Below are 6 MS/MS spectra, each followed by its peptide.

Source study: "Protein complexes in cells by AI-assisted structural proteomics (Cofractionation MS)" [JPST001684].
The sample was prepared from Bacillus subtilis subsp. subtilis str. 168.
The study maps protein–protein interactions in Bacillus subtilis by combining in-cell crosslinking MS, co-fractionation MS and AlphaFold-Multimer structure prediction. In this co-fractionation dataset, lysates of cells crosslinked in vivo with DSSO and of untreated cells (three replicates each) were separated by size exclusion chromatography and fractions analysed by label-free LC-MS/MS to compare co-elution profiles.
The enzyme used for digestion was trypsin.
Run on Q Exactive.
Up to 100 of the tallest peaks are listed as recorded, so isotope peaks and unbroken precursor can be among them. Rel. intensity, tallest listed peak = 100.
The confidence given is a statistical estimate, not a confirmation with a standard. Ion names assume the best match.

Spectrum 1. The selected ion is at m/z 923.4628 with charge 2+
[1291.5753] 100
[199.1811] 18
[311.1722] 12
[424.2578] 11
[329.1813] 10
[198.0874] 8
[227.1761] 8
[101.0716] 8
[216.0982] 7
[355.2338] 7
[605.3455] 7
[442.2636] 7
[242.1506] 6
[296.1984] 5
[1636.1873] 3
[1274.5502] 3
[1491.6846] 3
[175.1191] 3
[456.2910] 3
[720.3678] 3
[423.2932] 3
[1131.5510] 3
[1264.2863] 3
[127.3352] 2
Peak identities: 101.0716 = Imm-Q | 175.1191 = y1 | 198.0874 = internal QS-18 | 199.1811 = a2 | 216.0982 = internal QS | 227.1761 = b2 | 242.1506 = internal IQ | 311.1722 = internal IQS-18 | 329.1813 = internal IQS | 355.2338 = b3 | 424.2578 = b4-18 | 442.2636 = b4 | 456.2910 = y4-18 | 605.3455 = y5 | 720.3678 = y6 | 1274.5502 = y11-17 | 1291.5753 = y11 | 1491.6846 = y13
Match: LIQSLPNNMDDMSVLR
Conf.: fairly confident

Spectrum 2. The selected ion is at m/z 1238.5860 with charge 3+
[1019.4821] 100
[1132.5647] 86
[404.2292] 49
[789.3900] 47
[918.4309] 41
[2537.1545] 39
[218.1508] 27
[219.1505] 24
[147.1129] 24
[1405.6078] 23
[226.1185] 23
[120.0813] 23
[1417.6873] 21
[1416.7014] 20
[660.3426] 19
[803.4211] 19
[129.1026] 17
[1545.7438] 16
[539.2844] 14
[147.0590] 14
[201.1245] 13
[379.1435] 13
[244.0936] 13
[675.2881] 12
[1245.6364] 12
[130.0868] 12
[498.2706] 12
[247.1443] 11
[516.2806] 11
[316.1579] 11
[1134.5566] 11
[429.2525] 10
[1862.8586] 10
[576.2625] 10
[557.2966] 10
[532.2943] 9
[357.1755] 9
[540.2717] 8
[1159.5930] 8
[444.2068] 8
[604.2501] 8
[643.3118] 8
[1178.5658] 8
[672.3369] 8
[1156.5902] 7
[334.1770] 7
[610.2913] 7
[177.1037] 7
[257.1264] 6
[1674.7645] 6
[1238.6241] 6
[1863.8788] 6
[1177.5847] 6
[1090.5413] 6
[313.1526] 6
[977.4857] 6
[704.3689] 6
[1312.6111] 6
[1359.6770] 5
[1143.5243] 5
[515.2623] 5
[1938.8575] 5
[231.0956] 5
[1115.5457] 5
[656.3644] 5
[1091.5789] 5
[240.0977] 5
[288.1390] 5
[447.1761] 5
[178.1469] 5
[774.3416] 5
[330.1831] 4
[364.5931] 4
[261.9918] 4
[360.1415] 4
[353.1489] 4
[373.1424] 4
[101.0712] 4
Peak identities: 101.0712 = Imm-Q | 120.0813 = Imm-F | 129.1026 = y1-18 | 130.0868 = y1-17 | 147.1129 = y1 | 201.1245 = y2-17 | 218.1508 = y2 | 219.1505 = a2 | 226.1185 = internal PQ | 231.0956 = internal TE | 244.0936 = internal DQ | 247.1443 = b2 | 257.1264 = internal QQ | 288.1390 = internal LC[+71.0371] | 313.1526 = internal SPQ | 334.1770 = b3 | 357.1755 = internal LDQ | 360.1415 = internal TEE | 379.1435 = internal C[+71.0371]GF | 404.2292 = y3 | 429.2525 = b4-18 | 444.2068 = internal SLDQ | 515.2623 = y4-17 | 532.2943 = y4 | 604.2501 = internal PQC[+71.0371]GF | 643.3118 = y5-17 | 660.3426 = y5 | 672.3369 = b6-18 | 675.2881 = internal PQC[+71.0371]GFA | 789.3900 = y6 | 803.4211 = b7 | 918.4309 = y7 | 977.4857 = b8 | 1019.4821 = y8 | 1090.5413 = b9 | 1115.5457 = y9-17 | 1132.5647 = y9 | 1159.5930 = b10-18 | 1177.5847 = b10 | 1245.6364 = y10 | 1312.6111 = y23^2 | 1359.6770 = y11 | 1416.7014 = y12 | 1545.7438 = y13 | 1674.7645 = y14 | 1862.8586 = y16 | 2537.1545 = y22
Match: FVSLDQLC[+71.0371]LSPQC[+71.0371]GFASTEEGNLLTEEQQWAK
Conf.: fairly confident

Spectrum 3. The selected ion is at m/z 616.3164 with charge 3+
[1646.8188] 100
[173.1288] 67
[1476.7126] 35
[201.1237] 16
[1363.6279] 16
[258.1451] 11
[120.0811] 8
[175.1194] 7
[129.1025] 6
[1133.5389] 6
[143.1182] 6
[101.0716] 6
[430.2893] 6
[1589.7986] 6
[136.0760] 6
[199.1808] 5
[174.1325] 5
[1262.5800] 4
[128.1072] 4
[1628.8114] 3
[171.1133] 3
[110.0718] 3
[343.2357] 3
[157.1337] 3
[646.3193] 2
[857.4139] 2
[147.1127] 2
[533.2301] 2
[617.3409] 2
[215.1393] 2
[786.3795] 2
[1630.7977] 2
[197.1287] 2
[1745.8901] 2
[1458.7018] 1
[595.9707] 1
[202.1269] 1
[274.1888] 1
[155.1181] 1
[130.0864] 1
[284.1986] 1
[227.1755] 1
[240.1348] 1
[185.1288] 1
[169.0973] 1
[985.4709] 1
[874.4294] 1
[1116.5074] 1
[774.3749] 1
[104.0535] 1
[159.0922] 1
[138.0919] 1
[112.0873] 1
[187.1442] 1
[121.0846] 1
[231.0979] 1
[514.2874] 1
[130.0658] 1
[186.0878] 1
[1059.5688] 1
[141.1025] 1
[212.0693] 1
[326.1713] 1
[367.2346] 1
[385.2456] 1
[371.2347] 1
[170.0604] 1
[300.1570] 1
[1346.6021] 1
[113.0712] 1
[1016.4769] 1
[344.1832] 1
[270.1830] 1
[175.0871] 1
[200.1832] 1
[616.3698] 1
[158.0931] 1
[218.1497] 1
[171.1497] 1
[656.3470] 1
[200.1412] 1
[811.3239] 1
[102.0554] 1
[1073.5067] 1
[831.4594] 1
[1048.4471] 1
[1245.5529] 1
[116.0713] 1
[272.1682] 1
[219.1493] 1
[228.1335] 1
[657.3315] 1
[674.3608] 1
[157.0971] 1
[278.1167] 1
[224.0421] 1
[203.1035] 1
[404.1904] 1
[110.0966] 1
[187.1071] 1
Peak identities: 101.0716 = Imm-Q | 102.0554 = Imm-E | 104.0535 = Imm-M | 112.0873 = Imm-R-17 | 129.1025 = internal VG-28 | 143.1182 = internal GI-28 | 157.0971 = internal VG | 158.0931 = y1-17 | 171.1133 = internal GI | 173.1288 = a2 | 174.1325 = a2 isotope | 175.1194 = y1 | 187.1442 = internal LT-28 | 197.1287 = internal LT-18 | 199.1808 = internal IL-28 | 200.1832 = internal IL-28 isotope | 201.1237 = b2 | 202.1269 = b2 isotope | 203.1035 = internal TE-28 | 215.1393 = internal LT | 227.1755 = internal IL | 231.0979 = internal TE | 240.1348 = b3-18 | 258.1451 = b3 | 270.1830 = internal VGI | 274.1888 = y2 | 284.1986 = internal GIL | 326.1713 = internal LTE-18 | 344.1832 = internal LTE | 385.2456 = internal GILT | 430.2893 = y3 | 656.3470 = y5-18 | 657.3315 = y5-17 | 674.3608 = y5 | 786.3795 = y6-17 | 857.4139 = y7-17 | 985.4709 = y8-17 | 1116.5074 = y9-17 | 1133.5389 = y9 | 1245.5529 = y10-17 | 1262.5800 = y10 | 1346.6021 = y11-17 | 1363.6279 = y11 | 1458.7018 = y12-18 | 1476.7126 = y12 | 1589.7986 = y13 | 1628.8114 = y14-18 | 1646.8188 = y14 | 1745.8901 = y15
Match: TVGILTEMQAEEDRVR
Conf.: confident

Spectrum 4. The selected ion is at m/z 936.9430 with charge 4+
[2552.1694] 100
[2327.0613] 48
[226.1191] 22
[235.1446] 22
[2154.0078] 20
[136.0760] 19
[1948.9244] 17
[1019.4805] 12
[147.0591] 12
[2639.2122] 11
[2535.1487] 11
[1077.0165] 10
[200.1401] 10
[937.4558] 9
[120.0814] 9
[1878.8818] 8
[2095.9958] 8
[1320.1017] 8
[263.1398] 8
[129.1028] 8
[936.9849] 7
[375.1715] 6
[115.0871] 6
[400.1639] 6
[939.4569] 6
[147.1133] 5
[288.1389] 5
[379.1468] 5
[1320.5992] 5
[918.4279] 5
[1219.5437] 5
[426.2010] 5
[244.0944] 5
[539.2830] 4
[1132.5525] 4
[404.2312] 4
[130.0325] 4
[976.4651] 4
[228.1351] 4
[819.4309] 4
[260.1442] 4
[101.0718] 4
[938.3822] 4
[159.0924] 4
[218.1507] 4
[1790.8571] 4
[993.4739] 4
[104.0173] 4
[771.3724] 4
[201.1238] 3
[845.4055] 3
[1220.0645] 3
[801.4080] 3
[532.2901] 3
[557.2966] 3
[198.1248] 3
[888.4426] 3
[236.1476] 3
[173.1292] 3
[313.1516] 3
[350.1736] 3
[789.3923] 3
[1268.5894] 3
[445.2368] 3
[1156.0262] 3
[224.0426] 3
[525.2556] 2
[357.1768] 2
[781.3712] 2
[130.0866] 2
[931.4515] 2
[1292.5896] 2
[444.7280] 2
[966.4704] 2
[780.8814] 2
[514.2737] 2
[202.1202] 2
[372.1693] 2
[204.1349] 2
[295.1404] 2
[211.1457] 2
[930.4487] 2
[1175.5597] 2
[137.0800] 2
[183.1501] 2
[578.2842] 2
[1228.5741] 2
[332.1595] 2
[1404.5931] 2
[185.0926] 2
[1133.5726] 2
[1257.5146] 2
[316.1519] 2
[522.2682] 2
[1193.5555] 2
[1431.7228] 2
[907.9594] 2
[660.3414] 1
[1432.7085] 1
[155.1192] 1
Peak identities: 101.0718 = Imm-Q | 120.0814 = Imm-F | 129.1028 = y1-18 | 130.0866 = y1-17 | 136.0760 = Imm-Y | 137.0800 = Imm-Y isotope | 147.1133 = y1 | 159.0924 = Imm-W | 185.0926 = internal SP | 198.1248 = internal PQ-28 | 200.1401 = y2-18 | 201.1238 = y2-17 | 218.1507 = y2 | 226.1191 = internal PQ | 235.1446 = a2 | 236.1476 = a2 isotope | 244.0944 = internal DQ | 260.1442 = internal LC[+71.0371]-28 | 263.1398 = b2 | 288.1389 = internal LC[+71.0371] | 295.1404 = internal SPQ-18 | 313.1516 = internal SPQ | 316.1519 = internal SLD | 332.1595 = b3-18 | 350.1736 = b3 | 357.1768 = internal LDQ | 375.1715 = internal C[+71.0371]LS | 379.1468 = internal C[+71.0371]GF | 400.1639 = internal PQC[+71.0371] | 404.2312 = y3 | 445.2368 = b4-18 | 532.2901 = y4 | 578.2842 = b5 | 660.3414 = y5 | 771.3724 = y6-18 | 780.8814 = y13^2 | 789.3923 = y6 | 801.4080 = b7-18 | 819.4309 = b7 | 845.4055 = y14^2 | 918.4279 = y7 | 930.4487 = y16-18^2 | 939.4569 = y16^2 | 966.4704 = y17-17^2 | 993.4739 = b8 | 1019.4805 = y8 | 1077.0165 = y19^2 | 1132.5525 = y9 | 1175.5597 = b10-18 | 1219.5437 = y21-17^2 | 1320.1017 = y23^2 | 1320.5992 = y23^2 isotope | 1431.7228 = y12 | 1790.8571 = y15 | 1948.9244 = y17 | 2095.9958 = y18 | 2327.0613 = y20 | 2535.1487 = y22-17 | 2552.1694 = y22 | 2639.2122 = y23
Match: YVSLDQLC[+71.0371]LSPQC[+71.0371]GFASTEEGNKLTEEQQWAK
Conf.: fairly confident

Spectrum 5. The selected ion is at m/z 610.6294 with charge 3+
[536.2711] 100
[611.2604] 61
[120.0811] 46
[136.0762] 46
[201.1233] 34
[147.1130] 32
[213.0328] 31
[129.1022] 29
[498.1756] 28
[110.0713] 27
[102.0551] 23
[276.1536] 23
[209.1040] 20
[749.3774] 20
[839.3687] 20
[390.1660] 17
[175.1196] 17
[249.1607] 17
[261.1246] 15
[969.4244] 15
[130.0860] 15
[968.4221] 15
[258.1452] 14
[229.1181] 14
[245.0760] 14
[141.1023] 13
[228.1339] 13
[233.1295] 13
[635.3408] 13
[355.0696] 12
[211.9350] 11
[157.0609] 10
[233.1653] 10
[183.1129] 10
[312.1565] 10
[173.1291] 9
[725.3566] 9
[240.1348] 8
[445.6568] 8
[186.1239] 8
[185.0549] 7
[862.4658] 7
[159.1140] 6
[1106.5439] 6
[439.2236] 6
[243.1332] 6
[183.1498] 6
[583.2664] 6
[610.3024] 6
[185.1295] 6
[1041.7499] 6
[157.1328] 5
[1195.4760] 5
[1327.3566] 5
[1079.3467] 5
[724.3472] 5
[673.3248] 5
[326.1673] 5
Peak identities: 102.0551 = Imm-E | 110.0713 = Imm-H | 129.1022 = y1-18 | 130.0860 = y1-17 | 136.0762 = Imm-Y | 147.1130 = y1 | 201.1233 = internal DI-28 | 209.1040 = b2 | 228.1339 = internal LN | 229.1181 = internal DI | 233.1295 = internal PY-28 | 243.1332 = internal EL | 245.0760 = internal DE | 258.1452 = y2-18 | 261.1246 = internal PY | 276.1536 = y2 | 390.1660 = internal PYE | 439.2236 = y3 | 498.1756 = b4 | 536.2711 = y4 | 635.3408 = y5 | 724.3472 = b6 | 749.3774 = y6 | 839.3687 = b7 | 862.4658 = y7 | 968.4221 = b8 | 969.4244 = b8 isotope | 1106.5439 = y9
Match: HAC[+71.0371]DILDELNVPYEK
Conf.: fairly confident

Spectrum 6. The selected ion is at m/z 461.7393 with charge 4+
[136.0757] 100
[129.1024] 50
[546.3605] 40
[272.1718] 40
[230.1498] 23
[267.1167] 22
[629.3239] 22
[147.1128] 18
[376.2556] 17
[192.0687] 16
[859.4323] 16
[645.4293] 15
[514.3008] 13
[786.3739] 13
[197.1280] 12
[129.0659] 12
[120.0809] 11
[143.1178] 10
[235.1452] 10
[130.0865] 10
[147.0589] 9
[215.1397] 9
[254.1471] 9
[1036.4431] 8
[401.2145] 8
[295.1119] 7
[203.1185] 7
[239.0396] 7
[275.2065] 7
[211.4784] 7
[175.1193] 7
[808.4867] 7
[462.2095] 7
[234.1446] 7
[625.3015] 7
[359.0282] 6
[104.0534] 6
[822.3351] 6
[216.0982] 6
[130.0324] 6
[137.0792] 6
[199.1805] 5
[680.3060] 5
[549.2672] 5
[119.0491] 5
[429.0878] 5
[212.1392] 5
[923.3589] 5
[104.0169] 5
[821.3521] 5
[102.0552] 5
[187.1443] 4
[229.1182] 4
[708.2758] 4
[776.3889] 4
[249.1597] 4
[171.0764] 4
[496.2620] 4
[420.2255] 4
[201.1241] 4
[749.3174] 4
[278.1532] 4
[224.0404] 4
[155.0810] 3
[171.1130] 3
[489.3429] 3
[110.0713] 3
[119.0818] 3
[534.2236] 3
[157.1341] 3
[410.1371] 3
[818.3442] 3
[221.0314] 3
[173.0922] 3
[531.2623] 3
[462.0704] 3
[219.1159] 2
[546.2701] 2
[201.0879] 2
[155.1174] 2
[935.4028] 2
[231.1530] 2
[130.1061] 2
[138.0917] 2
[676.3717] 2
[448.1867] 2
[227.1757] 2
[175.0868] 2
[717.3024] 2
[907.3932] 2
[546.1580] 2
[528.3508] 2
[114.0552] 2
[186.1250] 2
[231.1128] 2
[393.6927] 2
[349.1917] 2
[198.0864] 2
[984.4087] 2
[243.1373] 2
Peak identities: 120.0809 = Imm-F | 129.1024 = y1-18 | 130.0865 = y1-17 | 130.1061 = y1-18 isotope | 136.0757 = Imm-Y | 137.0792 = Imm-Y isotope | 147.1128 = y1 | 198.0864 = b2-18 | 216.0982 = b2 | 275.2065 = y2 | 376.2556 = y3 | 489.3429 = y4 | 528.3508 = y5-18 | 546.3605 = y5 | 645.4293 = y6 | 749.3174 = b6 | 808.4867 = y7 | 923.3589 = b7 | 1036.4431 = b8
Match: TNFRDDC[+71.0371]LYVGITKK
Conf.: fairly confident